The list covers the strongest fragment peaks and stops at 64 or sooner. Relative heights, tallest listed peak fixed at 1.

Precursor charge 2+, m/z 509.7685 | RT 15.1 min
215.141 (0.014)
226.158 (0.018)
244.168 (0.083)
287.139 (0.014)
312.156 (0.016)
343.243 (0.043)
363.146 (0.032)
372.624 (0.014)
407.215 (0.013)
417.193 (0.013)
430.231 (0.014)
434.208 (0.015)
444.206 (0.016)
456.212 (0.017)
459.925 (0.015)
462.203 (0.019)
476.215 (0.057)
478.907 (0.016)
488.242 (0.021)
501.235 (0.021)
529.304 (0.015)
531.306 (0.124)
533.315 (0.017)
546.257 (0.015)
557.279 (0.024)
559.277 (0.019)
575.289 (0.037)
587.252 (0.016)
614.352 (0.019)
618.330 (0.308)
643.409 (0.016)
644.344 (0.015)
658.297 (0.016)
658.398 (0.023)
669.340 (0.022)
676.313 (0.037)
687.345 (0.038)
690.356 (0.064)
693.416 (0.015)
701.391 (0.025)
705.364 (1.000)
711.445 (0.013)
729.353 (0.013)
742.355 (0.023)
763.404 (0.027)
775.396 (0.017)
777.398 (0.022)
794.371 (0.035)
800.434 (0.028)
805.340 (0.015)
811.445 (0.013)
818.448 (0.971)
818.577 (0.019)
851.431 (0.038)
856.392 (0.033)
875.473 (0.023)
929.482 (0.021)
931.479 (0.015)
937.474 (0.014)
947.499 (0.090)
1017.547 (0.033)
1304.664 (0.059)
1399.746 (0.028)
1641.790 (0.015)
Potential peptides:
  AELSSGMVPK 99%
Molecular formula: C43H75N11O15S
Explained intensity: 72%
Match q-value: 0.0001
Residues whose order the peaks leave open: G6-M7, P9-K10
Interpreted peaks:
- y2-H2O, 226.158
- y2, 244.168
- y3, 343.243
- b5, 488.242
- y5, 531.306
- y6, 618.330
- b7-H2O, 658.297
- b7, 676.313
- y7-H2O, 687.345
- y7, 705.364
- y8-H2O, 800.434
- y8, 818.448
- y9-H2O, 929.482
- y9, 947.499

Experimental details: Sampled organism(s): Phytophthora nicotianae. Sample conditions: material: zoospore flagella membrane fraction; time: zoospore stage; medium: V8 liquid medium, then 2% water agar for 7 days, zoospores released in water; extract: membrane-enriched (Mem-PER), SDS-PAGE gel band in-gel tryptic digest. Cleavage enzyme: trypsin. The mass spectrometer was timsTOF Pro.